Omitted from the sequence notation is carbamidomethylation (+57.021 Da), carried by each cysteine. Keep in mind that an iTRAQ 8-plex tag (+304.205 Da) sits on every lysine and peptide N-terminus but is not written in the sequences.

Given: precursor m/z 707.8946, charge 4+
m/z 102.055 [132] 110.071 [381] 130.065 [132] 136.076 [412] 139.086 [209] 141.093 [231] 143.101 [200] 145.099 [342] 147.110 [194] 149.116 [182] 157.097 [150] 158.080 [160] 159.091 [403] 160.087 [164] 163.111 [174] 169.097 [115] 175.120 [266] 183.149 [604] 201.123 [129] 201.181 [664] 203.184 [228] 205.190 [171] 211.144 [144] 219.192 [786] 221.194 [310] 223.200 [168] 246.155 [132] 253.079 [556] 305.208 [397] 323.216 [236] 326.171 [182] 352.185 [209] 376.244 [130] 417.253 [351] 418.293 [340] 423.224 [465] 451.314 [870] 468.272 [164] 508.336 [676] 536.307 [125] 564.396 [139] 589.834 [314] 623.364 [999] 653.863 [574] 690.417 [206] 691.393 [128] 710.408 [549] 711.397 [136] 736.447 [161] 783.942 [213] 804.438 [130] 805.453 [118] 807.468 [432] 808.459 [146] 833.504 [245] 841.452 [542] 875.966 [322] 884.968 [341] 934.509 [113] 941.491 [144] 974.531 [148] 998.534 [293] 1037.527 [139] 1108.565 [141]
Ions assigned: 451.314 [y1], 508.336 [y2], 623.364 [y3], 736.447 [y4], 833.504 [y5], 417.253 [y5(2+)], 468.272 [b1], 589.834 [b4(2+)], 653.863 [b5(2+)], 710.408 [b6(2+)], 783.942 [b7(2+)], 841.452 [b8(2+)], 884.968 [b9(2+)], 998.534 [b11(2+)], 875.966 [b9-H2O(2+)], 326.171 [internal PID], 711.397 [internal KYD], 136.076 [imm Y]
Putative peptide: YKYDQLFDSLNPIDGK
Conf.: 99%
Elemental formula: C109[13C]21H202N29[15N]3O37
Theoretical neutral mass: 2827.5524 Da
Precursor mass error: -1.1 ppm
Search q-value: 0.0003
Protein: EH domain-containing protein 1 (C7M84_003308, A0A3R7N5R2)
Position in protein: 425-440
Neutral mass: 2827.549 Da

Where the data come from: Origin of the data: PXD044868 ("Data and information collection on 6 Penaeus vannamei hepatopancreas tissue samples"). The sample was taken from Penaeus vannamei. Sample conditions: material: hepatopancreas; treatment: white spot syndrome virus infection; time: 12 h post infection. Proteolysis: trypsin. Instrument for these spectra: Q Exactive HF.